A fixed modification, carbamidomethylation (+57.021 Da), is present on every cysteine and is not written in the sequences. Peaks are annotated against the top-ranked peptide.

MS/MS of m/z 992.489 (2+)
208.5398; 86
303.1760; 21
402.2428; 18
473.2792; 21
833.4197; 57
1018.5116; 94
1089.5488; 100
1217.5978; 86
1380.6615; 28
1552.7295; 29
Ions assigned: 303.1760 = y2, 402.2428 = y3, 473.2792 = y4, 833.4197 = y7, 1018.5116 = y9, 1089.5488 = y10, 1217.5978 = y11, 1380.6615 = y12
Proposed peptides:
#1 IATFGNYQAGQSCIAVQR, fairly high, 90%
Mods: only the fixed ones | Chemical formula: C85H134N26O27S | Calculated monoisotopic mass: 1982.9632 Da | Explained intensity: 79% | Bonds covered: 8 of 17 | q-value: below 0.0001 | From protein: NAD-dependent aldehyde dehydrogenase (RAM_03975, A0A9R0NRG6) | Neutral mass: 1982.963 Da | Order not fixed by the main ion series: I1-N6, G10-Q11, S12-I14, Q17-R18

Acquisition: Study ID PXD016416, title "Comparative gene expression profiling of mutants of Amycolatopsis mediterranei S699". Species of origin: Amycolatopsis mediterranei S699. Recorded for this sample: material: cells. Protease: trypsin. The peptides were measured on Q Exactive.